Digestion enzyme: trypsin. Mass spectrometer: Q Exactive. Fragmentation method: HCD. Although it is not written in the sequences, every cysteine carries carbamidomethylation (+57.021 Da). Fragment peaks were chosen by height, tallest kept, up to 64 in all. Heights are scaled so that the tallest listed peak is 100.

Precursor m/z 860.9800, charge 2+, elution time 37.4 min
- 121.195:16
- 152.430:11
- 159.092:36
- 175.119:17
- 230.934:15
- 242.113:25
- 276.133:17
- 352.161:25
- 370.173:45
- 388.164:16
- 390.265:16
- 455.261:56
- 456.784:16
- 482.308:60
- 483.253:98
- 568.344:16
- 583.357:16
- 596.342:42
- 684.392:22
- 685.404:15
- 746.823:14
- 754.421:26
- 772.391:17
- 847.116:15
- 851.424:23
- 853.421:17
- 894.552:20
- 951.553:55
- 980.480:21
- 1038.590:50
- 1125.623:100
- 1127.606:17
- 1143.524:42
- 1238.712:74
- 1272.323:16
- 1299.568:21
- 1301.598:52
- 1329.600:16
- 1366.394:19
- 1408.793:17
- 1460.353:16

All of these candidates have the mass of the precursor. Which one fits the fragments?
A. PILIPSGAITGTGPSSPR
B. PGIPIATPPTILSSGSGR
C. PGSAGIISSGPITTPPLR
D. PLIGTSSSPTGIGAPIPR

Best fit: C
b and y ions with a match: 1 for A, 1 for B, 14 for C and 2 for D.

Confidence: high
Explained peaks: y1 175.119; b3 242.113; b5-H2O 352.161; b5 370.173; a6 455.261; y4 482.308; b6 483.253; a7 568.344; y5 583.357; b7 596.342; y6 684.392; y8 894.552; y9 951.553; y10 1038.590; y11 1125.623; y12 1238.712; y14 1408.793